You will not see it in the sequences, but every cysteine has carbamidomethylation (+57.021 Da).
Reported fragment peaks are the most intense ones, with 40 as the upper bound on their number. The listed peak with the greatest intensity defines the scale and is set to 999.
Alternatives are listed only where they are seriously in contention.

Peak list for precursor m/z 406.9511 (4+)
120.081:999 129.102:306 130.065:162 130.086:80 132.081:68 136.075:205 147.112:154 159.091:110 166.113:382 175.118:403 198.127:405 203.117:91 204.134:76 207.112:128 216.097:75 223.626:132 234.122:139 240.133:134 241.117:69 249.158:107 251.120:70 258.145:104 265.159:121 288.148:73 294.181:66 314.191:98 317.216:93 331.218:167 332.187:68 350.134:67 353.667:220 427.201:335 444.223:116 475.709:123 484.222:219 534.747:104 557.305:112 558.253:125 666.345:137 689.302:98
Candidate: KEWLTNFMEDRR
Match probability: 0.99
Other candidates: nothing close
PTMs: none
Molecular formula: C71H109N21O21S
Calculated monoisotopic mass: 1623.7828 Da
Matched intensity: 60%
Precursor neutral mass: 1623.775 Da
Annotation: {"F immonium": 120.081, "W immonium": 159.091, "y2²⁺": 166.113, "y1": 175.118, "internal TN": 216.097, "y3²⁺": 223.626, "b2-H2O": 240.133, "b2-NH3": 241.117, "b2": 258.145, "y4²⁺": 288.148, "y2-NH3": 314.191, "y2": 331.218, "y5²⁺": 353.667, "y6²⁺": 427.201, "b3": 444.223, "y7-NH3²⁺": 475.709, "y7²⁺": 484.222, "y8²⁺": 534.747, "b4": 557.305, "y5-NH3": 689.302}

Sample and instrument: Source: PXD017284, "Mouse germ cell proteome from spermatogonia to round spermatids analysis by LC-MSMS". The sample was prepared from Mus musculus. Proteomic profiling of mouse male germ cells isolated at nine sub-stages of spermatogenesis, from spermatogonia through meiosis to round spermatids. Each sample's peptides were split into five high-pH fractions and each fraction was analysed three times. Sample conditions: material: male germ cells; fraction: fraction 4. The digestion used trypsin. Mass spectrometer Q Exactive HF, fragmentation HCD.